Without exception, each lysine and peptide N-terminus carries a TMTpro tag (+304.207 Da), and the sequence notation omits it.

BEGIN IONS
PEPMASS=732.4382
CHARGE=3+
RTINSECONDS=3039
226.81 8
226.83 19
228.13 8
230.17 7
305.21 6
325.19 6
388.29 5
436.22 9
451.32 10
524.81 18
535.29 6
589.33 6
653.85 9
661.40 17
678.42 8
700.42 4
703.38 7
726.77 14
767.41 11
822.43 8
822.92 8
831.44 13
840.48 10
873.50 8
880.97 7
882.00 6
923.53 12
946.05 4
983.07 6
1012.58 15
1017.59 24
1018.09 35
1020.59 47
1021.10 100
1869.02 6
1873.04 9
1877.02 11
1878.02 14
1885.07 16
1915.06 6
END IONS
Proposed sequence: RYGIEKPYEK, probable, 90%
Formula: C83[13C]21H166N18[15N]6O26
Calculated monoisotopic mass: 2194.2932 Da
Bond coverage: 3 of 9
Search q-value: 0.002
Observed mass: 2194.293 Da
Order not shown by the fragments: R1-E5, P7-E9
Peak assignments: intact tag = 305.21, y1 = 451.32, b6²⁺ = 678.42, precursor-NH3³⁺ = 726.77, y4 = 840.48, b5 = 923.53

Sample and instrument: The sample was digested using trypsin. Data were collected on Orbitrap Fusion Lumos.